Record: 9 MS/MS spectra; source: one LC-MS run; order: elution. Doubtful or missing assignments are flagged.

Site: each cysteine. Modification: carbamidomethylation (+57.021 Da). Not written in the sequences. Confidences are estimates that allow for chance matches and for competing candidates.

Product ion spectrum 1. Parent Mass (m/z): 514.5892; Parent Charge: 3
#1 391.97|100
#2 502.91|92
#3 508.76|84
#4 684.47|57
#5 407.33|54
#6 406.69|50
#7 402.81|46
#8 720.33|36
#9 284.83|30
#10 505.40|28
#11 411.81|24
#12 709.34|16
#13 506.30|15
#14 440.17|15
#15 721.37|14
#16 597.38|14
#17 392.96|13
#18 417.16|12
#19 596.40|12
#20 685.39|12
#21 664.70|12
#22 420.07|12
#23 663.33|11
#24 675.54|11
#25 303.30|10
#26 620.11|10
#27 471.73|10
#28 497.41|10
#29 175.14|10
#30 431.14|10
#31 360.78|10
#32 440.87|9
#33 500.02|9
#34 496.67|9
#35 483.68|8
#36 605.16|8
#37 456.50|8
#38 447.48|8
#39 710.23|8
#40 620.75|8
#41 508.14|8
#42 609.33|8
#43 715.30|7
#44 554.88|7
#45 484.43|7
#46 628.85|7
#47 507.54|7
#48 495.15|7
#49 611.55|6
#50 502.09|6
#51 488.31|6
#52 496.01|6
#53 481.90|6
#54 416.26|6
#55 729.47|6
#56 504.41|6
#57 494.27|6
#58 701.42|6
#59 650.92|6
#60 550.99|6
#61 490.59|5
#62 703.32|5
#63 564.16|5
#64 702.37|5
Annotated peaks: [(175.14, "y1"), (303.30, "y2"), (416.26, "y3"), (663.33, "y5"), (720.33, "y6"), (360.78, "y6^2"), (417.16, "y7^2"), (496.67, "y9^2"), (709.34, "b7"), (411.81, "b8^2"), (440.17, "b9^2"), (483.68, "b10^2"), (684.47, "b13^2"), (402.81, "b8-18^2"), (675.54, "b13-18^2"), (508.76, "precursor-18^3"), (710.23, "b7 M+1"), (721.37, "y6 M+1")]
Proposed peptide: HGQDLGTLGSCLQR (0.99)
Formula: C62H104N22O22S | Protein: Collagen alpha-3(IV) chain (COL4A3, Q01955) | Position in protein: 1483-1496 | Termini: one end was not made by the enzyme

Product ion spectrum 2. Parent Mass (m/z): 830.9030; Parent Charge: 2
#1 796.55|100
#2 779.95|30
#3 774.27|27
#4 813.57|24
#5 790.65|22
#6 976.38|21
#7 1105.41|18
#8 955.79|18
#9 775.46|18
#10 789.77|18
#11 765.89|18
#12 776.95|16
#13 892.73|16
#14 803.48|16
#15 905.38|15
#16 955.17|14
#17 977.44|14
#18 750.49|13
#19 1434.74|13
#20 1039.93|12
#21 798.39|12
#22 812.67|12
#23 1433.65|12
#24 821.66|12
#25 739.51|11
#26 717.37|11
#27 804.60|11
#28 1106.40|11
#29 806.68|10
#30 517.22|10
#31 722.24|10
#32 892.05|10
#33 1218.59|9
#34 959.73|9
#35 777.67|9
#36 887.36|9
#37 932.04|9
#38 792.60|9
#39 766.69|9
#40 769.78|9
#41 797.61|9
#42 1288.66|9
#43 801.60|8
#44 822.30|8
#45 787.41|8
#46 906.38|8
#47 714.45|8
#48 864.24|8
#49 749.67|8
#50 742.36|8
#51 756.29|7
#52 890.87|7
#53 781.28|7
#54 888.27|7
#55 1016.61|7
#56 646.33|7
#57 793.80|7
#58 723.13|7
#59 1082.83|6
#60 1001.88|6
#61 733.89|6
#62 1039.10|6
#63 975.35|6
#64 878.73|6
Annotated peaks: [(517.22, "y4"), (646.33, "y5"), (774.27, "y6"), (905.38, "y7"), (976.38, "y8"), (1105.41, "y9"), (1218.59, "y10"), (1433.65, "y12"), (717.37, "y12^2"), (781.28, "y13^2"), (887.36, "b8"), (906.38, "y7 M+1"), (977.44, "y8 M+1"), (1106.40, "y9 M+1"), (1434.74, "y12 M+1")]
Proposed peptide: VQSQLQ(+0.98)AMQENVER (0.95)
Formula: C67H113N21O26S | Protein: Laminin subunit alpha-5 (LAMA5, O15230) | Position in protein: 2646-2659

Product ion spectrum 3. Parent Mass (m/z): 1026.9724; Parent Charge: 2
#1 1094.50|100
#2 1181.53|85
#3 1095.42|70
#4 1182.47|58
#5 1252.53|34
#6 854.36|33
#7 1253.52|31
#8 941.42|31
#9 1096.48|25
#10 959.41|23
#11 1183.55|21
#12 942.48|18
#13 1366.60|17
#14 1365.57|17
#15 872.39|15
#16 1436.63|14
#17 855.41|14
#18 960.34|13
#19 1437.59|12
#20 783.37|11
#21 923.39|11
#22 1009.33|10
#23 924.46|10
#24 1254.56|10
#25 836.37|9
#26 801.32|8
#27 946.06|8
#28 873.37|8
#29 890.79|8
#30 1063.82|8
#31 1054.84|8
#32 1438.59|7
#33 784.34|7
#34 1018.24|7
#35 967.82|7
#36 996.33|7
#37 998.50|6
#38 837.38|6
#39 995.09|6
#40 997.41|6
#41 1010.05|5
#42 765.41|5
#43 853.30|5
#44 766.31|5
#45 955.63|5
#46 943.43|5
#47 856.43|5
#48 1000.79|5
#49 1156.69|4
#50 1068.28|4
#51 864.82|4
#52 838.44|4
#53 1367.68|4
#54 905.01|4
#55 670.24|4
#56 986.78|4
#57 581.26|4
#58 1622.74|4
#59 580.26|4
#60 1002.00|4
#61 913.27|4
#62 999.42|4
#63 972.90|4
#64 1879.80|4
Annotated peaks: [(580.26, "y4"), (853.30, "y6"), (997.41, "y8"), (1094.50, "y9"), (1181.53, "y10"), (1252.53, "y11"), (1365.57, "y12"), (1436.63, "y13"), (998.50, "y19^2"), (801.32, "b9"), (872.39, "b10"), (959.41, "b11"), (836.37, "y6-17"), (923.39, "y7-17"), (946.06, "y18-18^2"), (670.24, "b8-18"), (783.37, "b9-18"), (854.36, "b10-18"), (941.42, "b11-18"), (837.38, "y6-17 M+1"), (855.41, "b10-18 M+1"), (873.37, "b10 M+1"), (942.48, "b11-18 M+1"), (960.34, "b11 M+1"), (1095.42, "y9 M+1"), (1182.47, "y10 M+1"), (1253.52, "y11 M+1"), (1366.60, "y12 M+1"), (1437.59, "y13 M+1")]
Proposed peptide: GSEGTGQALASPGSCLEEFR (0.99)
Formula: C84H133N25O33S | Protein: Collagen alpha-3(IV) chain (COL4A3, Q01955) | Position in protein: 1590-1609 | Termini: one end was not made by the enzyme

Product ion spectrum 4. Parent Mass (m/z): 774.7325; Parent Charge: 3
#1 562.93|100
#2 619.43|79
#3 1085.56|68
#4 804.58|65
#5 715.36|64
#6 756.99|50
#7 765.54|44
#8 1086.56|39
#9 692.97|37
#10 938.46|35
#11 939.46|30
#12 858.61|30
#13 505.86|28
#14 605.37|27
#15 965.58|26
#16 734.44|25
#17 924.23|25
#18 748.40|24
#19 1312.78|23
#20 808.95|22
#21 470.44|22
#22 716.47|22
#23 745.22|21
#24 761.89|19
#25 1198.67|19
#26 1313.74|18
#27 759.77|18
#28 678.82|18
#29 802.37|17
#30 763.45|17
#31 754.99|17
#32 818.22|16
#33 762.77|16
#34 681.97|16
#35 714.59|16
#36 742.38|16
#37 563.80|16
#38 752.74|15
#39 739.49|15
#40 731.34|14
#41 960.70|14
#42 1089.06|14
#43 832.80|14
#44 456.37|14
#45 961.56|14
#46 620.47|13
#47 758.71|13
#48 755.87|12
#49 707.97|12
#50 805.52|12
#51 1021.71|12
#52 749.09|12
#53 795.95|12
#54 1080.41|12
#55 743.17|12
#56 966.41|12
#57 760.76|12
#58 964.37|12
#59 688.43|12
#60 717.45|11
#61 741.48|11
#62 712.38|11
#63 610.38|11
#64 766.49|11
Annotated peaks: [(688.43, "y6"), (938.46, "y8"), (1085.56, "y9"), (1198.67, "y10"), (1312.78, "y11"), (804.58, "y14^2"), (715.36, "b6"), (802.37, "b7"), (470.44, "b8^2"), (505.86, "b9^2"), (562.93, "b10^2"), (619.43, "b11^2"), (818.22, "b14^2"), (924.23, "b16^2"), (765.54, "b13-18^2"), (808.95, "b14-18^2"), (858.61, "b15-18^2"), (965.58, "b17-18^2"), (716.47, "b6 M+1"), (1086.56, "y9 M+1"), (1313.74, "y11 M+1")]
Proposed peptide: RIDQSN(+0.98)SHANIFYSVLTIDK (0.80); else RIDQ(+0.98)SNSHANIFYSVLTIDK (0.10)
Protein: Vascular endothelial growth factor receptor 1 (FLT1, P17948) | Position in protein: 281-300

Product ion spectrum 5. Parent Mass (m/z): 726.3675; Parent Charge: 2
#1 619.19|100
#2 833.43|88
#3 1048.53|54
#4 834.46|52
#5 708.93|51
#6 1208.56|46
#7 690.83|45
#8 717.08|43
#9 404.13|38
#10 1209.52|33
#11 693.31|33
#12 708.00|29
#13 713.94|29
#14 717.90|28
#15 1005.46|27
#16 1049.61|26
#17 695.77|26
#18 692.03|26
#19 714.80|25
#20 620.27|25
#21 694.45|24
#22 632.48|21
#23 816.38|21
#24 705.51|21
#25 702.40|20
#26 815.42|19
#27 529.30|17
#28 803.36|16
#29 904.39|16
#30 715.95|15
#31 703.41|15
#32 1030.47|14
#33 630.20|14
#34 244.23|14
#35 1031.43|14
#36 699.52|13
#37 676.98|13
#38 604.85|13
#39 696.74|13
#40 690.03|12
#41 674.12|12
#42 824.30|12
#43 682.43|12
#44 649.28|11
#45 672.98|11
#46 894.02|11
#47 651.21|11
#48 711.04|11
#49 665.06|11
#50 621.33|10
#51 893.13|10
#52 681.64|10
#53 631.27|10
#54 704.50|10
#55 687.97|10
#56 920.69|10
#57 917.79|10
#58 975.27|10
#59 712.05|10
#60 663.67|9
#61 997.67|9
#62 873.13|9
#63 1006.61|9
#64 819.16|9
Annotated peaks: [(244.23, "y2"), (404.13, "y3"), (619.19, "y5"), (803.36, "y7"), (904.39, "y8"), (1005.46, "y9"), (649.28, "b6"), (833.43, "b8"), (1048.53, "b10"), (1208.56, "b11"), (702.40, "b7-18"), (815.42, "b8-18"), (1030.47, "b10-18"), (717.08, "precursor-18^2"), (620.27, "y5 M+1"), (834.46, "b8 M+1"), (1006.61, "y9 M+1"), (1049.61, "b10 M+1"), (1209.52, "b11 M+1")]
Proposed peptide: LYGITTALSQCPQ (0.99)
Formula: C63H102N16O21S | Protein: Nidogen-1 (NID1, P14543) | Position in protein: 1195-1207 | Termini: one end was not made by the enzyme

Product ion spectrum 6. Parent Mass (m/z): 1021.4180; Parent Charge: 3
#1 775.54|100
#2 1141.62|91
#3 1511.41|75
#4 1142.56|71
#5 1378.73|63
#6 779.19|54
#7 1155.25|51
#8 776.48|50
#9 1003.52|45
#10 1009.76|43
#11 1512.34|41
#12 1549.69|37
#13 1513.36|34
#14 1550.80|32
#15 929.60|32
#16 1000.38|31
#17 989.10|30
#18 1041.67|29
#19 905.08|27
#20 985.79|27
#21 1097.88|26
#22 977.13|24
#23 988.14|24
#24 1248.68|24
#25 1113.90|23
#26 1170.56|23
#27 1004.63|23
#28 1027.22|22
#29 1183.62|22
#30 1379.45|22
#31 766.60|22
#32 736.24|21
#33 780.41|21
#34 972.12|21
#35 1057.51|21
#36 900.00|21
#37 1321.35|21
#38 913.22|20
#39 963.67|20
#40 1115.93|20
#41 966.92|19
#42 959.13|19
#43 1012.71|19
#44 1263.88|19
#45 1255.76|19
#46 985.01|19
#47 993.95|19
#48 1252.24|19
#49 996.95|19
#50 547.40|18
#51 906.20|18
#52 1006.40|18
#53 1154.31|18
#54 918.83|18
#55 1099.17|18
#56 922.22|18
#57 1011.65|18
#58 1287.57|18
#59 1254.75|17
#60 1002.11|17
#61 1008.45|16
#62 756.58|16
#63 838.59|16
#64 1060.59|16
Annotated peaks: [(779.19, "y6"), (1006.40, "y8"), (1549.69, "y13"), (775.54, "y13^2"), (905.08, "y15^2"), (1252.24, "b11"), (1511.41, "b13"), (756.58, "b13^2"), (1141.62, "b20^2"), (1321.35, "b23^2"), (547.40, "y4 or y9^2"), (1512.34, "b13 M+1"), (1550.80, "y13 M+1")]
Proposed peptide: CGGCCNDEGLECVPTEESNITMQIMR isolated at M+2 (0.60)

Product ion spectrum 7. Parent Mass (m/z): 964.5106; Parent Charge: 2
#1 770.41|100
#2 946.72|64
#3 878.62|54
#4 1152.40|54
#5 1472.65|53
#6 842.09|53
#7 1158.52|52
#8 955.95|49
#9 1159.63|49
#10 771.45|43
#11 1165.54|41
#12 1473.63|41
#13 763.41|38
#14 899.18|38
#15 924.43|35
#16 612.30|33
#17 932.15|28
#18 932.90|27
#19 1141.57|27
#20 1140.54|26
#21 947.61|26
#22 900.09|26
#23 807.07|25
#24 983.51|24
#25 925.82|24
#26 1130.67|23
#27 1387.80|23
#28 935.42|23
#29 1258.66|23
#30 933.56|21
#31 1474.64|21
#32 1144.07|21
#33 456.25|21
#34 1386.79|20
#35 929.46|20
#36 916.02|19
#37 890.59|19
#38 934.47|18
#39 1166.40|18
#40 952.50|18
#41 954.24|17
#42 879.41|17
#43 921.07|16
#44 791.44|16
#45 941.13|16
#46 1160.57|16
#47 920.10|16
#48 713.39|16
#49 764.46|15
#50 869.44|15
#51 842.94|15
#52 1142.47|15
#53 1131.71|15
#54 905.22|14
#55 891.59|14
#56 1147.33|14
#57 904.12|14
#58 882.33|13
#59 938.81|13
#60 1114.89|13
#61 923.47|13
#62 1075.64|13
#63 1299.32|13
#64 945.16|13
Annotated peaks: [(456.25, "y4"), (612.30, "y5"), (713.39, "y6"), (770.41, "y7"), (869.44, "y8"), (983.51, "y9"), (1130.67, "y10"), (1258.66, "y11"), (1386.79, "y12"), (807.07, "y14^2"), (1158.52, "b9"), (1472.65, "b12"), (842.09, "b14^2"), (899.18, "b15^2"), (1140.54, "b9-18"), (1141.57, "b9-17"), (955.95, "precursor-18^2"), (771.45, "y7 M+1"), (1131.71, "y10 M+1"), (1142.47, "b9-17 M+1"), (1473.63, "b12 M+1")]
Proposed peptide: WELLQQM(+15.99)NVGTRPINL (0.99)
Formula: C85H138N24O25S | Protein: Keratin, type II cytoskeletal 2 epidermal (KRT2, P35908) | Position in protein: 210-225 | Termini: one end was not made by the enzyme

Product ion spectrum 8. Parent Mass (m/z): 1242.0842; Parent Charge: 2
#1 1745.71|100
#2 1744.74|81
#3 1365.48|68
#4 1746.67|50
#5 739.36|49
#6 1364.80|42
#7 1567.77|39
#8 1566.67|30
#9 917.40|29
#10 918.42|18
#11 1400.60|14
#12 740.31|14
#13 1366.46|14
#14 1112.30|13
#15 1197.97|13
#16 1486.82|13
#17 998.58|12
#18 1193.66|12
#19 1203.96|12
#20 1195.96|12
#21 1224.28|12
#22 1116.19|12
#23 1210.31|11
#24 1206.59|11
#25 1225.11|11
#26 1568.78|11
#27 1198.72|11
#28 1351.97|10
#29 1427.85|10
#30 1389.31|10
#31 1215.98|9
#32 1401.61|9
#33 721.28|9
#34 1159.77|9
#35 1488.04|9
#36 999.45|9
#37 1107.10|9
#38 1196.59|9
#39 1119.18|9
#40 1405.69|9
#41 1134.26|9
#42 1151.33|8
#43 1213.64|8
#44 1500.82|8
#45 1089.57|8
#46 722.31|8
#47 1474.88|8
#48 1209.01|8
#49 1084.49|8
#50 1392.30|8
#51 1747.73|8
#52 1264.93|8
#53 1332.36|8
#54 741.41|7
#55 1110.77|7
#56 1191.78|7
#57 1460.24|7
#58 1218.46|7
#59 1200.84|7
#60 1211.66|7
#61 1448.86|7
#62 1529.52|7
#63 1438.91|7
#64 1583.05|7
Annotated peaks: [(917.40, "y8"), (1400.60, "y13"), (1744.74, "y16"), (739.36, "b7"), (1566.67, "b15"), (1116.19, "b21^2"), (721.28, "b7-18"), (740.31, "b7 M+1"), (918.42, "y8 M+1"), (1401.61, "y13 M+1"), (1745.71, "y16 M+1")]
Proposed peptide: HSQTTAIPSCPEGTVPLYSGFSF (0.85)
Formula: C111H163N27O36S | Protein: Collagen alpha-3(IV) chain (COL4A3, Q01955) | Position in protein: 1451-1473 | Termini: one end was not made by the enzyme

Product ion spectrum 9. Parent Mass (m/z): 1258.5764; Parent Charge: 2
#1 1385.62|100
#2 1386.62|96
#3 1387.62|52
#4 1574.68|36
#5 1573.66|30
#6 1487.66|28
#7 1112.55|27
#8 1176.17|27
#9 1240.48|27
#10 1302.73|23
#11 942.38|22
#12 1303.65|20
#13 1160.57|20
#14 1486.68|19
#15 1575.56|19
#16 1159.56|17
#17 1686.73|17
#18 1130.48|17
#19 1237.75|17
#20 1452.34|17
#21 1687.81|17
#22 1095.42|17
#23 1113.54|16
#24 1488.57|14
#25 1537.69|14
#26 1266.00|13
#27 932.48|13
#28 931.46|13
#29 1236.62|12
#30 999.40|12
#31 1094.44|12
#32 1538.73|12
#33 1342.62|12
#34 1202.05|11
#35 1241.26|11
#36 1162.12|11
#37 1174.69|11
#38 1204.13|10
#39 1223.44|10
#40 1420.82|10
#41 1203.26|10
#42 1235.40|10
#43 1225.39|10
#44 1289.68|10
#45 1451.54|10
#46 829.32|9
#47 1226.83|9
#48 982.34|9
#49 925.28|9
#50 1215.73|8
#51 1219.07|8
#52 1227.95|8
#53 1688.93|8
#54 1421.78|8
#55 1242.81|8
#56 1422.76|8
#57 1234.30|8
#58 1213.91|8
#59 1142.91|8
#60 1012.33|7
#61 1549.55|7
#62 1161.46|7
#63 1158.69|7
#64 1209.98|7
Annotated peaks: [(931.46, "y8"), (1159.56, "y10"), (1385.62, "y12"), (1486.68, "y13"), (1573.66, "y14"), (1686.73, "y15"), (829.32, "b6"), (942.38, "b7"), (1130.48, "b9"), (925.28, "b7-17"), (1012.33, "b8-17"), (1386.62, "y12 M+1"), (1574.68, "y14 M+1"), (1687.81, "y15 M+1")]
Proposed peptide: NDYSYWLSTPEPMPMSMQPLK isolated at M+1 (0.90)
Formula: C113H167N25O34S3 | Protein: Collagen alpha-5(IV) chain (COL4A5, P29400) | Position in protein: 1533-1553

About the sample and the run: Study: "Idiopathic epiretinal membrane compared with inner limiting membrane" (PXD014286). The origin of the sample is Homo sapiens. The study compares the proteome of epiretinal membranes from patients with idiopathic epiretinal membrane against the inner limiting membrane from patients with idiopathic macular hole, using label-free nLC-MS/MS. The protein sample was treated with trypsin for digestion. Tandem mass spectra were obtained on Orbitrap Fusion by means of CID fragmentation. Fragment masses are of low resolution, good to about 0.5 m/z.